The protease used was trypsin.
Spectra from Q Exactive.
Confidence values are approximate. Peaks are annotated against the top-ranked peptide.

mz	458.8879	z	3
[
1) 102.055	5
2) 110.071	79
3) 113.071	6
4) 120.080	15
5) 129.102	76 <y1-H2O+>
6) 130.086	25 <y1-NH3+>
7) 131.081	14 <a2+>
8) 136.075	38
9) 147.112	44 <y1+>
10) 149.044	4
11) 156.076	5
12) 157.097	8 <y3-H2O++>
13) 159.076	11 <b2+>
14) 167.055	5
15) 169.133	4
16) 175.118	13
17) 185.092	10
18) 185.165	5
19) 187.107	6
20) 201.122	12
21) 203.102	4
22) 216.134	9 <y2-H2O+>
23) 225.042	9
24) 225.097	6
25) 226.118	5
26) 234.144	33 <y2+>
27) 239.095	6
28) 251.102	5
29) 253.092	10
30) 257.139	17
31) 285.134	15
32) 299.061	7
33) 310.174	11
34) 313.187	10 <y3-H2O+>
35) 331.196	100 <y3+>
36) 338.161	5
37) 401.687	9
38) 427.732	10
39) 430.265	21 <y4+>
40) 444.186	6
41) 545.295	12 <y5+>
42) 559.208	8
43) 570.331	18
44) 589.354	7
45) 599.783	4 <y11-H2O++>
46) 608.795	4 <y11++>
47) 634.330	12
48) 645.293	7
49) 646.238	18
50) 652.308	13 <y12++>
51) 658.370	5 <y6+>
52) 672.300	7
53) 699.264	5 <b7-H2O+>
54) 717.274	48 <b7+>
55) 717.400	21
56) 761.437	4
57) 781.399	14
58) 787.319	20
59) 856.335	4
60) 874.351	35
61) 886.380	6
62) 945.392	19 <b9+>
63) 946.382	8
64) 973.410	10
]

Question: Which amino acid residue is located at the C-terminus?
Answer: Lysine (K)

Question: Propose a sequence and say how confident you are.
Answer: ASDRDGDLDVPSK
Probability correct: 0.99

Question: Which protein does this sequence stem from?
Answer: Golgin A3 (GOLGA3, A0A8C0PBI3), residues 45 to 57.

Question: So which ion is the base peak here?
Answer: The ion observed at m/z 331.196 is y3+. It represents the last 3 residues (PSK), charge 1+.

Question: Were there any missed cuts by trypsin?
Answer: Missed cleavage count: 1; located after R4.

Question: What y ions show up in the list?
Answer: y1, y2, y3, y4, y5, y6, y11 and y12.